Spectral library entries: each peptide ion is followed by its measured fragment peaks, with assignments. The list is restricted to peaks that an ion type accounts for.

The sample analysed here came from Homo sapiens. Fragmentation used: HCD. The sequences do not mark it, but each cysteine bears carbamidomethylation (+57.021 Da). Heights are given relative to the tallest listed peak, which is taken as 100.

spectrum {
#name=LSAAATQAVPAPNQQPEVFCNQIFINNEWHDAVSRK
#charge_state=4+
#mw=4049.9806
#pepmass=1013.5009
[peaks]
m/z=283.139; rel_int=17; label=int. APN
m/z=299.171; rel_int=11; label=int. QAV
m/z=301.150; rel_int=37; label=int. ATQ
m/z=315.202; rel_int=12; label=a4+
m/z=326.170; rel_int=24; label=int. PEV
m/z=340.161; rel_int=62; label=int. PNQ
m/z=343.197; rel_int=11; label=b4+
m/z=372.186; rel_int=12; label=int. AATQ
m/z=380.192; rel_int=10; label=int. PAPN
m/z=390.246; rel_int=15; label=y3+
m/z=400.218; rel_int=11; label=int. TQAV
m/z=414.237; rel_int=14; label=b5+
m/z=468.219; rel_int=79; label=int. PNQQ
m/z=497.277; rel_int=14; label=b6-H2O+
m/z=508.251; rel_int=33; label=int. PAPNQ
m/z=560.351; rel_int=42; label=y5+
m/z=625.331; rel_int=20; label=b7-H2O+
m/z=636.309; rel_int=100; label=int. PAPNQQ
m/z=643.344; rel_int=19; label=b7+
m/z=675.375; rel_int=19; label=y6+
m/z=696.368; rel_int=29; label=b8-H2O+
m/z=714.378; rel_int=37; label=b8+
m/z=795.433; rel_int=43; label=b9-H2O+
m/z=812.441; rel_int=23; label=y7+
m/z=813.445; rel_int=53; label=b9+
m/z=981.533; rel_int=17; label=b11+
m/z=998.519; rel_int=20; label=y8+
m/z=1066.008; rel_int=13; label=y17++
m/z=1139.553; rel_int=21; label=y18++
m/z=1189.069; rel_int=10; label=y19++
m/z=1241.583; rel_int=13; label=y10+
m/z=1293.613; rel_int=20; label=y21-NH3++
m/z=1302.108; rel_int=96; label=y21++
m/z=1355.650; rel_int=29; label=y11+
m/z=1357.644; rel_int=21; label=y22-NH3++
m/z=1468.704; rel_int=11; label=y12+
m/z=1615.792; rel_int=28; label=y13+
}
Estimated confidence: 99%